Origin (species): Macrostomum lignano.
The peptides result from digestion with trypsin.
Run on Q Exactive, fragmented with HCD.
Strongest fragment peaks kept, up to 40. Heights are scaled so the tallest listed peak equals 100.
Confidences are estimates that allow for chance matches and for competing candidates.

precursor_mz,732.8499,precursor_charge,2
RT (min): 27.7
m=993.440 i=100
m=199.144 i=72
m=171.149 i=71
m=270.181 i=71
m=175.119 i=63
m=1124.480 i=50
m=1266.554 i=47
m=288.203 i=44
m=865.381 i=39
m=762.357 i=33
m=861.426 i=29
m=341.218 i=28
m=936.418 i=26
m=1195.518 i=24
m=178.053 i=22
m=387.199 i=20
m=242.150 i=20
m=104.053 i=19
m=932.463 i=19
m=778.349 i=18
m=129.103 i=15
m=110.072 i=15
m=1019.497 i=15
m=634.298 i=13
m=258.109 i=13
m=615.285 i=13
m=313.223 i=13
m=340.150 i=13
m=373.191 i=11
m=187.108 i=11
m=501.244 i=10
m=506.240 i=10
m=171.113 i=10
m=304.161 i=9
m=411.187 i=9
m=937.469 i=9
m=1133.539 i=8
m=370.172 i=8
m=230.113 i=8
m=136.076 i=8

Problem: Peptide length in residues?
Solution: The peptide has 14 residues.

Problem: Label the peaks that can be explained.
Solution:
| m/z | ion |
|---|---|
| 175.119 | y1 |
| 387.199 | y3 |
| 501.244 | y4 |
| 615.285 | y5 |
| 778.349 | y6 |
| 865.381 | y7 |
| 936.418 | y8 |
| 993.440 | y9 |
| 1124.480 | y10 |
| 1195.518 | y11 |
| 1266.554 | y12 |
| 199.144 | b2 |
| 270.181 | b3 |
| 341.218 | b4 |
| 370.172 | y3-NH3 |
| 171.149 | a2 |
| 313.223 | a4 |
| 171.113 | internal VA |
| 242.150 | internal VAA |
| 373.191 | internal VAAM |
| 104.053 | imm(M) |
| 136.076 | imm(Y) |

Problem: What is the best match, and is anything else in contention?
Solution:
1. VVAAMGASYNNPDR, 99%

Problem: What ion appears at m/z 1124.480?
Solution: m/z 1124.480 corresponds to y10, i.e. the last 10 residues (MGASYNNPDR), charge 1+.